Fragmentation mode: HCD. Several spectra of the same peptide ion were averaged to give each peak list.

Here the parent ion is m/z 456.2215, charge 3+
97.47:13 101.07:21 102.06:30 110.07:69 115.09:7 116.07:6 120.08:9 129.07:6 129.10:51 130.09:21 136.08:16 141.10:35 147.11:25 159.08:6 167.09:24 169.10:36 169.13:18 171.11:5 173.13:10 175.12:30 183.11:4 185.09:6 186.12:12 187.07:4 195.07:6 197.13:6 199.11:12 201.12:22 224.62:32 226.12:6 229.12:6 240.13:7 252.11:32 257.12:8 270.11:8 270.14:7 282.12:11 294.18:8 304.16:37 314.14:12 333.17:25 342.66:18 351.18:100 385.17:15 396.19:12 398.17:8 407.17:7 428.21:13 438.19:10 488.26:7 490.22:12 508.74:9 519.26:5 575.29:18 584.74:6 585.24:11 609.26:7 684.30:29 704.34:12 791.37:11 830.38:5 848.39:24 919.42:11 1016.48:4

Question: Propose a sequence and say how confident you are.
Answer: HNVPAGSESH[+57.0215]FK (prob. 0.99)

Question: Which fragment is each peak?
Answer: int. AG-CO 101.07 | E immonium 102.06 | H immonium 110.07 | F immonium 120.08 | int. AG 129.07 | y1-H2O 129.10 | y1-NH3 130.09 | int. PA-CO 141.10 | y1 147.11 | int. PA 169.10 | int. VP-CO 169.13 | int. VP 197.13 | b4++ 224.62 | int. PAG 226.12 | b2 252.11 | int. SH[+57.0215] 282.12 | y2 294.18 | b3-H2O 333.17 | b3 351.18 | y6++ 396.19 | y3 488.26 | y9++ 508.74 | b5 519.26 | y4 575.29 | y5 704.34 | y6 791.37 | y7-H2O 830.38 | y7 848.39 | y8 919.42 | y9 1016.48

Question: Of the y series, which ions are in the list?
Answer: y1, y2, y3, y4, y5, y6, y7, y8 and y9.

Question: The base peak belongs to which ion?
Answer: m/z 351.18 is assigned as b3, that is, the first 3 residues (HNV), charge 1+.

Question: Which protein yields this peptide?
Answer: DNA-binding transcriptional regulator BolA (bolA, P0ABE2), residues 29 to 40.

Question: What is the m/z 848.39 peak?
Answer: The peak at m/z 848.39 belongs to y7, i.e. the last 7 residues (GSESHFK), charge 1+.